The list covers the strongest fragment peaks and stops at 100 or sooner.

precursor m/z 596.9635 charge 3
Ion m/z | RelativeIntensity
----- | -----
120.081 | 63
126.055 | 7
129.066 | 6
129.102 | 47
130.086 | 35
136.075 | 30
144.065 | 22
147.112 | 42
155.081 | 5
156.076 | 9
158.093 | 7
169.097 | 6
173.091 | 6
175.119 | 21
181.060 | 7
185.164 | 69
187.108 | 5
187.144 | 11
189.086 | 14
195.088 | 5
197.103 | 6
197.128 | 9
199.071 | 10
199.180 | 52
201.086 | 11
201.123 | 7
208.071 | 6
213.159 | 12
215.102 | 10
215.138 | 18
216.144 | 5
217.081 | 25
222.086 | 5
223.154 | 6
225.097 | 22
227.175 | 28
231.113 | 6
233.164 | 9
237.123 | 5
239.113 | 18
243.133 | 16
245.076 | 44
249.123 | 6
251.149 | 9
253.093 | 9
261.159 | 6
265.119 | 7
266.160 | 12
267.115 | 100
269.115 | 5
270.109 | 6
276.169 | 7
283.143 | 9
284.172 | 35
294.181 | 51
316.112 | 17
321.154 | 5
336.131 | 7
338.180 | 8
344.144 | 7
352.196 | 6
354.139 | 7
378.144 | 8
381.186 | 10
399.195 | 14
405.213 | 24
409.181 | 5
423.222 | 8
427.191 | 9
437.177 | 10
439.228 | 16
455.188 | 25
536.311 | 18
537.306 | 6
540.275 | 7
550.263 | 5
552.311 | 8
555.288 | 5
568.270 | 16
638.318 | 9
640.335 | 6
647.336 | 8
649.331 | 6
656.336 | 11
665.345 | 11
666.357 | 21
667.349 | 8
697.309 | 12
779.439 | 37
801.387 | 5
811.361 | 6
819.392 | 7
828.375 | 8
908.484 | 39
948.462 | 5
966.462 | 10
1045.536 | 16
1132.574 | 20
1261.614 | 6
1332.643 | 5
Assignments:
ion	m/z
a2	185.164
y7	908.484
y6	779.439
imm. Y	136.075
y1	175.119
y5	666.357
y9	1132.574
int(DEA)	316.112
y3	439.228
y8	1045.536
b2	213.159
y4	552.311
y2	338.180
int(ESH)	354.139
y1-NH3	158.093
int(VDE)	344.144
int(ESH-H2O)	336.131
y5-NH3	649.331
y10	1261.614
y11	1332.643
y2-NH3	321.154
Candidates, best first:
  IVDEAESHELNLTYR 0.99
Modified residues: none
Elemental formula: C77H121N21O28
Precursor error: -0.2 ppm
Share of listed intensity explained: 24%
Backbone bonds with an ion: 12 of 14
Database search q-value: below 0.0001
Source protein: Endoribonuclease YbeY (ybeY, B4EV26)
Residues: 45-59
Species: Proteus mirabilis
Stretches of unproven order: I1-V2, D3-E4

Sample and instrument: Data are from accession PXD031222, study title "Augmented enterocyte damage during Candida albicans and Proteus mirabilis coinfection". Species listed for the study: Candida albicans and Proteus mirabilis HI4320. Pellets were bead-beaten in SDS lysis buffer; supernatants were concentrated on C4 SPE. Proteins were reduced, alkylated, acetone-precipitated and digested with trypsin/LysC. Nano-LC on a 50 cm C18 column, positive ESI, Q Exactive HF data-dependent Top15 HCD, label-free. The sample: strain: HI4320; medium: KBM cell culture medium; treatment: none (unconditioned medium); time: 5 h. Enzymatic digestion was performed using trypsin. Analysis was carried out on Q Exactive HF.